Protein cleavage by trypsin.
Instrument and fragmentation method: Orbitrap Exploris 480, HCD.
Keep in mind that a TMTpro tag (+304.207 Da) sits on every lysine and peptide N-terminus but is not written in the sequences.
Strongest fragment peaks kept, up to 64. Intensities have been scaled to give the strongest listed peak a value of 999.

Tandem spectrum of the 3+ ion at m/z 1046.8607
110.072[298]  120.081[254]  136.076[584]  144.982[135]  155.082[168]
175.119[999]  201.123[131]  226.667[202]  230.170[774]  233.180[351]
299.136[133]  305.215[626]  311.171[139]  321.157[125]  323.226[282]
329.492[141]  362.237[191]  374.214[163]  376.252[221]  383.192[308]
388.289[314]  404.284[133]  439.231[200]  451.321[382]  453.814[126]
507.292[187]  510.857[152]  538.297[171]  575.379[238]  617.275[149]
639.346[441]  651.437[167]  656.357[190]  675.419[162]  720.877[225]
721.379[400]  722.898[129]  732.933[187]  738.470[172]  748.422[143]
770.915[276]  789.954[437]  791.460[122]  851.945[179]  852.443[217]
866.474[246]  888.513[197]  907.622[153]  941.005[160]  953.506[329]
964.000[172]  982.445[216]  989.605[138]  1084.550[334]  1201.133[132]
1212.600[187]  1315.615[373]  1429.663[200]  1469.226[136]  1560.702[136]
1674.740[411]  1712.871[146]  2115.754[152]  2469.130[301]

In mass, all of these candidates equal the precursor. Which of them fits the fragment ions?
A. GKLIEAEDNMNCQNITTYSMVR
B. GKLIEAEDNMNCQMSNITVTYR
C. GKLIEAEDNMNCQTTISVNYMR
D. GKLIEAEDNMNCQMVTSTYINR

B - GKLIEAEDNMNCQMSNITVTYR.

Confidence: very high
Annotated peaks: 136.076 [Imm-Y] | 175.119 [y1+] | 201.123 [internal TV] | 305.215 [cleaved tag] | 311.171 [y5-H2O++] | 321.157 [y2-NH3+] | 362.237 [b1+] | 439.231 [y3+] | 510.857 [b4++] | 538.297 [y4+] | 575.379 [b5++] | 639.346 [y5+] | 675.419 [b7++] | 732.933 [b8++] | 789.954 [b9++] | 866.474 [y7+] | 907.622 [b3+] | 953.506 [y8+] | 964.000 [b12++] | 1084.550 [y9+] | 1212.600 [y10+] | 1315.615 [y11+] | 1429.663 [y12+] | 1560.702 [y13+] | 1674.740 [y14+]